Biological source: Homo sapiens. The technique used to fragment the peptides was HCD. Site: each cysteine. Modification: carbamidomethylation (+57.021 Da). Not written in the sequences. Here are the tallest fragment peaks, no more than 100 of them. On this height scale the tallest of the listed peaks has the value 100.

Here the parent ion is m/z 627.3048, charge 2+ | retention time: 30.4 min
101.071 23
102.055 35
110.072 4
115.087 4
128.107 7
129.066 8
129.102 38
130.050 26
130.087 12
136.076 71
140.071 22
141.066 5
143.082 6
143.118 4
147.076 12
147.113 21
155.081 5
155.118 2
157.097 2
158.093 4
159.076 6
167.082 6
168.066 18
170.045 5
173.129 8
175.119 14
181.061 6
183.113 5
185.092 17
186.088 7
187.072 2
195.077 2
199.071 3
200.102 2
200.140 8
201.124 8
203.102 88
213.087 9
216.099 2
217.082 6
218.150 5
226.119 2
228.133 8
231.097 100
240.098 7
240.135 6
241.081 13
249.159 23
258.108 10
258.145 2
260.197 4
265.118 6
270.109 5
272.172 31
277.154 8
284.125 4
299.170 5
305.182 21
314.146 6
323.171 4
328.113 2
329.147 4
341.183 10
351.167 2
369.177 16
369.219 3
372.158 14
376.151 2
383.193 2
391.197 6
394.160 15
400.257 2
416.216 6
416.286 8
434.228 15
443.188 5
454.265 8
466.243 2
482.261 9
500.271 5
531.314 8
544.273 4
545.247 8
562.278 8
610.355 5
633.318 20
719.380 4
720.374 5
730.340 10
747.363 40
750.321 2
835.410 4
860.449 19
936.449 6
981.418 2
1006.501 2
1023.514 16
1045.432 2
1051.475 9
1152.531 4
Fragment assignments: 147.113: y1 | 218.150: y2 | 305.182: y3 | 434.228: y4 | 562.278: y5 | 633.318: y6 | 747.363: y7 | 860.449: y8 | 1023.514: y9 | 231.097: b2 | 394.160: b3 | 129.102: y1-H2O | 130.087: y1-NH3 | 200.140: y2-H2O | 201.124: y2-NH3 | 416.216: y4-H2O | 544.273: y5-H2O | 730.340: y7-NH3 | 213.087: b2-H2O | 376.151: b3-H2O | 203.102: a2 | 141.066: int. SA-H2O | 158.093: int. NA-CO | 159.076: int. SA | 186.088: int. NA | 199.071: int. ES-H2O | 200.102: int. AQ | 217.082: int. ES | 228.133: int. LN | 240.098: int. QE-H2O | 249.159: int. YL-CO | 258.108: int. QE | 277.154: int. YL | 299.170: int. LNA | 314.146: int. NAQ | 329.147: int. AQE | 391.197: int. YLN | 443.188: int. NAQE | 101.071: immonium Q | 102.055: immonium E | 136.076: immonium Y
Best match: TEYLNAQESAK (confidence 99%)
Modifications: none
Monoisotopic mass: 1252.5935 Da
Share of listed intensity explained: 63%
Bond coverage: 9 of 10
Protein match: Staphylococcal nuclease domain-containing protein 1 (SND1, Q7KZF4)
Protein positions: 876-886
Organism: Homo sapiens
Precursor neutral mass: 1252.595 Da